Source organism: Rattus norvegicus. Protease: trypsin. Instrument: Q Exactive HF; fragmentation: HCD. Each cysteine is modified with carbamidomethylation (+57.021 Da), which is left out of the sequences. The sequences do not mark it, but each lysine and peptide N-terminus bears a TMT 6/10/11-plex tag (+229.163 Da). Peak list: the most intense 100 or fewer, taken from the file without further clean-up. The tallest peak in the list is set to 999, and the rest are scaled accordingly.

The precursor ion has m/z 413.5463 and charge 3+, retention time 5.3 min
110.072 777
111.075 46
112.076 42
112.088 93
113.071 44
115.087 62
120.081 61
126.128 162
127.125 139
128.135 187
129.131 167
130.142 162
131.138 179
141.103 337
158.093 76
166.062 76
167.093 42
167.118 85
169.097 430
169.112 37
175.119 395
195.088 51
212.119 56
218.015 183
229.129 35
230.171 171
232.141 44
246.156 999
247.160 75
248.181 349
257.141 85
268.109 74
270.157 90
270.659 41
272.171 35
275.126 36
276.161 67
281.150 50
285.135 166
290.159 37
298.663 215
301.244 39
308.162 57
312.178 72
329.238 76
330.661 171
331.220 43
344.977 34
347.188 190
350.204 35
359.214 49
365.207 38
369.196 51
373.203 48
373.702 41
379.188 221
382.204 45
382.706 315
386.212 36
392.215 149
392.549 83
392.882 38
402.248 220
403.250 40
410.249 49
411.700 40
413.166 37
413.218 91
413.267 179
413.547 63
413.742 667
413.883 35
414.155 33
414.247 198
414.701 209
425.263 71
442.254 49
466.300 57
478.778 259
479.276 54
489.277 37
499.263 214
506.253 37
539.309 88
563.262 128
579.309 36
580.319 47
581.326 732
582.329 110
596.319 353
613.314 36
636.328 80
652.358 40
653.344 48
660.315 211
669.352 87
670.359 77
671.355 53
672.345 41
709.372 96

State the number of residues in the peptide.
Length: 9 residues.

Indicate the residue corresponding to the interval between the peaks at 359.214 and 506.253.
Delta = 147.039; match: methionine (M) with oxidation (residue mass 147.035).

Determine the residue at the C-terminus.
Arginine, symbol R.

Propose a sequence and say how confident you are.
EM[Oxidation]HGHGIGR
Reliability: very high, 98%
Alternative assignments: none

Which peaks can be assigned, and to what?
Imm-H at 110.072, Imm-H isotope at 111.075, Imm-R-NH3 at 112.088, tag reporter at 126.128, tag reporter at 127.125, tag reporter at 128.135, tag reporter at 129.131, tag reporter at 130.142, tag reporter at 131.138, y1-NH3 at 158.093, y1 at 175.119, whole tag at 230.171, y2 at 232.141, y5++ at 270.157, y5++ isotope at 270.659, y6-NH3++ at 290.159, y6++ at 298.663, a1 at 331.220, b1 at 359.214, p-CH4SO+++ at 392.215, p-CH4SO+++ isotope at 392.549, p-CH4SO+++ 2nd isotope at 392.882, y4 at 402.248, y4 isotope at 403.250, p+++ at 413.547, p+++ isotope at 413.883, b2-CH4SO at 442.254, b2 at 506.253, y5 at 539.309, y6-NH3 at 579.309, y6 at 596.319, b4-CH4SO at 636.328